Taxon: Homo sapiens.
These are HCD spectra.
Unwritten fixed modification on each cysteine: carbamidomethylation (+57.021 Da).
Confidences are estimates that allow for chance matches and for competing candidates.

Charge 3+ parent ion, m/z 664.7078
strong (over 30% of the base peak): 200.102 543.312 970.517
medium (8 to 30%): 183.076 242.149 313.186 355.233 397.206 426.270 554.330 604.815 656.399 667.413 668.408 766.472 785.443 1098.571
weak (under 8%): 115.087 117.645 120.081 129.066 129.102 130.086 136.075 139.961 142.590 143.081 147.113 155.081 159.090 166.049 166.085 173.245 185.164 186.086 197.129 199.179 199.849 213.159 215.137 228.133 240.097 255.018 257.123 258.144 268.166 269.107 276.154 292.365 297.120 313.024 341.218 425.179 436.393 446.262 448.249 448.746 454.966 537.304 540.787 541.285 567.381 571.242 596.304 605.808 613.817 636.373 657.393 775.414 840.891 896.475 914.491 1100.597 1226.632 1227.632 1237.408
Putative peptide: AQLLQLVQQGQELPGLEK - 0.99
PTMs: none | Calculated mass: 1991.1051 Da | Precursor error: -1.8 ppm | Matched intensity: 81% | Bonds covered: 14 of 17 | Source protein: Peroxisomal biogenesis factor 39 (PEX39, Q5I0X4) | Protein's organism: Homo sapiens
Peak identities: [(129.102, "y_1-18"), (130.086, "y_1-17"), (147.113, "y_1"), (155.081, "internal PG"), (183.076, "b_2-17"), (185.164, "internal LV-28"), (186.086, "internal QG"), (200.102, "b_2"), (213.159, "internal LV"), (228.133, "internal VQ"), (242.149, "internal QL"), (257.123, "internal QQ"), (258.144, "y_2-18"), (268.166, "internal LPG"), (276.154, "y_2"), (313.186, "b_3"), (341.218, "internal QLV"), (355.233, "internal QLL"), (397.206, "internal ELPG"), (426.270, "b_4"), (446.262, "y_4"), (448.249, "y_8-18^2"), (448.746, "y_8-17^2"), (537.304, "b_5-17"), (540.787, "y_10-18^2"), (541.285, "y_10-17^2"), (543.312, "y_5"), (554.330, "b_5"), (604.815, "y_11-18^2"), (613.817, "y_11^2"), (656.399, "y_6"), (667.413, "b_6"), (766.472, "b_7"), (775.414, "y_14-17^2"), (785.443, "y_7"), (896.475, "y_8-17"), (970.517, "y_9"), (1098.571, "y_10"), (1226.632, "y_11"), (1227.632, "y_11 iso1")]